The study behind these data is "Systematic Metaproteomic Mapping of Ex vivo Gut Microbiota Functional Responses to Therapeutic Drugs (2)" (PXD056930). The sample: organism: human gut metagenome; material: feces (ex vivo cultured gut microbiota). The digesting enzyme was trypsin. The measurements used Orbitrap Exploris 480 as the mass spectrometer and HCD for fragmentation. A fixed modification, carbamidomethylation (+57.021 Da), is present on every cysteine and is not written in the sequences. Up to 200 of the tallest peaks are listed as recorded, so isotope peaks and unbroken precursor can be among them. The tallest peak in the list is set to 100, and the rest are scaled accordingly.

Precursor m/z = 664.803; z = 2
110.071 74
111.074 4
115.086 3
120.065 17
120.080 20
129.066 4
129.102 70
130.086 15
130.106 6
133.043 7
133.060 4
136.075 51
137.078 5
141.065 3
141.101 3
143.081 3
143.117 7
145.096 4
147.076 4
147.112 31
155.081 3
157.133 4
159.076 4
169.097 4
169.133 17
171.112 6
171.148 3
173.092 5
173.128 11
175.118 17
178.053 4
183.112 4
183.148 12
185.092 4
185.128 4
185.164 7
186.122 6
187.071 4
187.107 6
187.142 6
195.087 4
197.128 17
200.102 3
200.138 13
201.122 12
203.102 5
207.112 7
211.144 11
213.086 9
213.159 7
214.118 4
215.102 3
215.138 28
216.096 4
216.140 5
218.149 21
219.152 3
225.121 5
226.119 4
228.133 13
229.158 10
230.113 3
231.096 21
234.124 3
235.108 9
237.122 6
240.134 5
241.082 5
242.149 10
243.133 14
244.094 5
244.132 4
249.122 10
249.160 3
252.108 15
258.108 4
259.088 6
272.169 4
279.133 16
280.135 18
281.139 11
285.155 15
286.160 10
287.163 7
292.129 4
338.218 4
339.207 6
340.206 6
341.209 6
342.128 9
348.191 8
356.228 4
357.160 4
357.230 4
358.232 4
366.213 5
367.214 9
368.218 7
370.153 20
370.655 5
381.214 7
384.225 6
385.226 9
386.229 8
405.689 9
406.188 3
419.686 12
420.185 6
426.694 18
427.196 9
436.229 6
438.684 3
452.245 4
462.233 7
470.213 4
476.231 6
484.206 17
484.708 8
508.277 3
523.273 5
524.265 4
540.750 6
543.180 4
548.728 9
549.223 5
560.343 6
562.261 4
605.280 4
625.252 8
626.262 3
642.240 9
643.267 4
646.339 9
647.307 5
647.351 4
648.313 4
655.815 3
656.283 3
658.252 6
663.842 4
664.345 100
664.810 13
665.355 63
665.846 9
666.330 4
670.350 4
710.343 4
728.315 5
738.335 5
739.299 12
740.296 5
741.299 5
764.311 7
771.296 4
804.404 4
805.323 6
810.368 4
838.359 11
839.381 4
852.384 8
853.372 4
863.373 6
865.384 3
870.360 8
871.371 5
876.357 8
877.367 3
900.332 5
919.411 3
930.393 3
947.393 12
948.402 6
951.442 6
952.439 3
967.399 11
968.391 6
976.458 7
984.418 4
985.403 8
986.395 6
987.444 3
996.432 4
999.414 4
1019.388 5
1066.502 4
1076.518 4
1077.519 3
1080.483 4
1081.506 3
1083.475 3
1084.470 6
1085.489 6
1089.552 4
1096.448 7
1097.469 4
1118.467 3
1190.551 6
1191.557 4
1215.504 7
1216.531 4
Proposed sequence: IPVCMHNVEET
Certainty: 0.95
Formula: C55H89N15O19S2
Calculated mass: 1327.5901 Da
Explained intensity: 14%
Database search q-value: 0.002
Explained peaks: immonium H at 110.071; immonium H iso1 at 111.074; y(1) at 120.065; immonium C(cam) at 133.043; a(2) at 183.148; b(2) at 211.144; y(2)-H2O at 231.096; b(7)++ at 426.694; b(7)++ iso1 at 427.196; b(8)++ at 476.231; b(9)++ at 540.750; b(10)++ at 605.280; parent-NH3++ at 656.283; a(6) at 710.343; y(6) at 728.315; b(6) at 738.335; b(7) at 852.384; b(8) at 951.442; b(8) iso1 at 952.439; y(8) at 1019.388; b(9) at 1080.483; y(9) at 1118.467; y(10) at 1215.504